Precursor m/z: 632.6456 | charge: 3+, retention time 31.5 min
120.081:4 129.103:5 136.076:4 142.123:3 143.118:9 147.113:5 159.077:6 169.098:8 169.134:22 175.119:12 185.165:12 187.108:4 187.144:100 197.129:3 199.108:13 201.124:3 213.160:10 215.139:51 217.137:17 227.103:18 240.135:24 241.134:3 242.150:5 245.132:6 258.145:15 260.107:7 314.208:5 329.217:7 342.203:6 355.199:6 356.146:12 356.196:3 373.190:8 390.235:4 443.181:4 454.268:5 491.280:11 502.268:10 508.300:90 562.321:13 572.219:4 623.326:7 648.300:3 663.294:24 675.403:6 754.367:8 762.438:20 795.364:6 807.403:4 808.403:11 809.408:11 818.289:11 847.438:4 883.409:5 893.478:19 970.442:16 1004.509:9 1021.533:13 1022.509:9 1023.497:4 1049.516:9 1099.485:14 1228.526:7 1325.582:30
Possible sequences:
* TLVSAVPEESEMDPHVR 0.99
Mods: none; Precursor mass error: +2.9 ppm; Matched intensity: 64%; Backbone bonds with an ion: 11 of 16; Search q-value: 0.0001; Neutral mass: 1894.915 Da; Order not fixed by the main ion series: T1-L2, S4-V6, P14-V16
Ion assignments:
ion	m/z
y1	175.119
y4	508.300
y5	623.326
y6	754.367
y7	883.409
y8	970.442
y9	1099.485
y10	1228.526
y11	1325.582
y11^2+	663.294
b2	215.139
b3	314.208
b2-18	197.129
b5-18	454.268
a2	187.144
internal-SA	159.077
internal-VS-18	169.098
internal-LV-28	185.165
internal-VS	187.108
internal-PE-28	199.108
internal-LV	213.160
internal-PE	227.103
internal-VSA-18	240.135
internal-VSA	258.145
internal-SAVP	355.199
internal-PEE	356.146
internal-PEES	443.181
internal-PEESE	572.219

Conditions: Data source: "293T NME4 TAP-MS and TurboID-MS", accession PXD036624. Origin (species): Homo sapiens. Sample details: strain: HEK293T; material: cells; treatment: bait: NME4. Enzyme used for proteolysis: trypsin. The peptide ions were fragmented by HCD; the mass spectrometer was Q Exactive HF.